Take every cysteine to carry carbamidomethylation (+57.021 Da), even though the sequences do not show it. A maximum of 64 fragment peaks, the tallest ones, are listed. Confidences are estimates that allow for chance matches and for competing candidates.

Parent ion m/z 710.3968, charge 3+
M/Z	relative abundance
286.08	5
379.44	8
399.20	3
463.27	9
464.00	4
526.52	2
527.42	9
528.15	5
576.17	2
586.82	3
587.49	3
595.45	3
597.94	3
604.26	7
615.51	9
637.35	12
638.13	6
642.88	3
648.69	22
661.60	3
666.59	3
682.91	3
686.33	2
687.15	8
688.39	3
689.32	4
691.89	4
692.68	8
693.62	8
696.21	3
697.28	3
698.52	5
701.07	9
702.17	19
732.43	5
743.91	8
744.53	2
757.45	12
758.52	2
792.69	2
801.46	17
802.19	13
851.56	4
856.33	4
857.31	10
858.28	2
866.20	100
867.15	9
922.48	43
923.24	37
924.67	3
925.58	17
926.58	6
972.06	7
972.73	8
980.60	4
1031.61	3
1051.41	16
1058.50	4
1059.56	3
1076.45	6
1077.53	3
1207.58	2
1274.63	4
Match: ADVIEDNVTLK(+6.02)PAPLQTHR(+6.02) (confident, 99%)
Mods: a heavy SILAC label on K11 and a heavy SILAC label on R19; Chemical formula: C80[13C]12H153N27O30; Mass error: +0.3 ppm; Bonds covered: 8 of 18; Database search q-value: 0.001; Protein: Transcription factor TFIIIB component B'' (BDP1, P46678); Location: 104-122; Taxon: Saccharomyces cerevisiae
Assignments: b3 286.08, b4 399.20, y8++ 463.27, y10++ 586.82, y16+++ 615.51, y11++ 637.35, y17+++ 648.69, y13++ 743.91, y6 or b7 757.45, y14++ 801.46, y15-H2O++ 857.31, y15++ 866.20, y16++ 922.48, y8 925.58, y8 M+1 926.58, y17++ 972.06

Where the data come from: This sample is of Saccharomyces cerevisiae origin. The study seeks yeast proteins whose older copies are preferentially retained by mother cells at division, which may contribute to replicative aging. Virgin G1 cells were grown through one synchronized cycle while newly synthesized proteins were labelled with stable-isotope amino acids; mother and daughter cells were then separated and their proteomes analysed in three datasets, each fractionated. Recorded for this sample: run type: fraction series; material: daughter cells; time: one synchronized cell cycle from virgin G1 cells; fraction: 10. Protease for the digest: trypsin. Source instrument: LTQ Orbitrap. Fragment masses are of low resolution, good to about 0.5 m/z.